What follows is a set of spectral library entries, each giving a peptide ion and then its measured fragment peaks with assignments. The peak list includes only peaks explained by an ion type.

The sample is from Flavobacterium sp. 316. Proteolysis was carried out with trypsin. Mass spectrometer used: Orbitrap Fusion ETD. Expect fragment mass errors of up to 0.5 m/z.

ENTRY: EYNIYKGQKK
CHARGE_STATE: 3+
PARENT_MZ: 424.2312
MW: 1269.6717
mass/charge, abundance, label
129.2, 1.000, y1-H2O
136.1, 0.873, Imm-Y
147.1, 0.321, y1
265.2, 0.097, a2
275.1, 0.174, y2 or b2-H2O
376.4, 0.072, y6(2+)
460.3, 0.214, y4
588.4, 0.081, y5
751.5, 0.074, y6
Conf.: high

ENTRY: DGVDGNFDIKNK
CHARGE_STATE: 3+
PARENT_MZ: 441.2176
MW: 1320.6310
mass/charge, abundance, label
120.2, 0.236, Imm-F
129.1, 1.000, y1-H2O
145.1, 0.169, a2
147.2, 0.202, y1
173.1, 0.244, b2
195.2, 0.061, y3(2+)
244.2, 0.184, a3 or y2-NH3
261.3, 0.322, y2
359.2, 0.082, a4
389.2, 0.144, y3
468.4, 0.097, y8(2+)
502.4, 0.118, y4
525.9, 0.106, y9(2+)
617.4, 0.167, y5
764.5, 0.081, y6
Conf.: high

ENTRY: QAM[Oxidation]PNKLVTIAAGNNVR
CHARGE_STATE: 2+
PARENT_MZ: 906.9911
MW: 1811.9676
mass/charge, abundance, label
172.0, 0.068, a2
175.1, 0.203, y1
182.1, 0.157, b2-H2O
200.2, 0.245, b2
274.3, 0.057, y2
329.1, 0.180, b3-H2O
330.2, 0.207, b3-NH3
347.1, 0.197, b3
559.3, 0.169, y5
630.4, 0.273, y6
631.4, 0.082, y6+i
685.6, 0.075, y13(2+)
701.4, 0.618, y7
702.4, 0.148, y7+i
734.1, 0.228, y14(2+)
782.5, 0.072, b7-NH3
807.7, 0.089, y15(2+)
814.4, 0.278, y8
815.5, 0.112, y8+i
915.5, 0.905, y9
916.6, 0.340, y9+i
1014.6, 1.000, y10
1015.6, 0.506, y10+i
1127.7, 0.675, y11
1128.7, 0.393, y11+i
1255.8, 0.147, y12
1256.7, 0.118, y12+i
1369.9, 0.075, y13
1370.8, 0.068, y13+i
1466.8, 0.478, y14
1467.8, 0.368, y14+i
Conf.: high